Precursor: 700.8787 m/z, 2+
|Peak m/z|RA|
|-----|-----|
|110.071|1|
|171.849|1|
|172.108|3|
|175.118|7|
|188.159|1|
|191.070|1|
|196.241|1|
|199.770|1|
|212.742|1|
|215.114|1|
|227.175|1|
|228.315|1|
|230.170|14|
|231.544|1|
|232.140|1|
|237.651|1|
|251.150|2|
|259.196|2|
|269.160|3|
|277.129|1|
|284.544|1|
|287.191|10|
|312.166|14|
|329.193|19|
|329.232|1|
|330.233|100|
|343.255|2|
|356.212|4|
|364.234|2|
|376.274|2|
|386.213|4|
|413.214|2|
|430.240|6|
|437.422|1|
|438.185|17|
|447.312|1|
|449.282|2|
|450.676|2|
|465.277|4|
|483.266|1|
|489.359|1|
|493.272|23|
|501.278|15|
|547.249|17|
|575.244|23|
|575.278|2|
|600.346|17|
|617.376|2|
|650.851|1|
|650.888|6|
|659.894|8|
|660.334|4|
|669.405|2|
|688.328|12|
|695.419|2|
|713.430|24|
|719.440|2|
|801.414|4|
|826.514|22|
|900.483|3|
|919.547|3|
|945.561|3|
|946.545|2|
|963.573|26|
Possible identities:
1) (tmt)-GC(triox)HLLVATPGR 0.90
PTMs: a TMT 6/10/11-plex tag on the N-terminus and trioxidation on C2
Formula: C56[13C]4H102N17[15N]O18S
Mass error: -1.2 ppm
Explained intensity: 58%
Backbone bonds with an ion: 10 of 10
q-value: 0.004
Neutral mass: 1399.743 Da
Peaks accounted for: 110.071 -> imm(H) | 175.118 -> y1 | 215.114 -> y2-NH3 | 227.175 -> int. LL | 230.170 -> whole tag | 232.140 -> y2 | 251.150 -> int. HL | 259.196 -> a1 | 287.191 -> b1 | 312.166 -> y3-NH3 | 329.193 -> y3 | 364.234 -> int. HLL | 413.214 -> y4-NH3 | 430.240 -> y4 | 438.185 -> b2 | 483.266 -> y5-H2O | 501.278 -> y5 | 547.249 -> a3 | 575.244 -> b3 | 600.346 -> y6 | 660.334 -> a4 | 688.328 -> b4 | 695.419 -> y7-H2O | 713.430 -> y7 | 801.414 -> b5 | 826.514 -> y8 | 900.483 -> b6 | 945.561 -> y9-H2O | 946.545 -> y9-NH3 | 963.573 -> y9

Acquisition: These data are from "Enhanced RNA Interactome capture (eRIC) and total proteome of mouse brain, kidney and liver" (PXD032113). Origin (species): Mus musculus. Conditions of this sample: strain: C57BL/6J; genotype: wild type. The digesting enzyme was trypsin. The instrument was Orbitrap Fusion Lumos.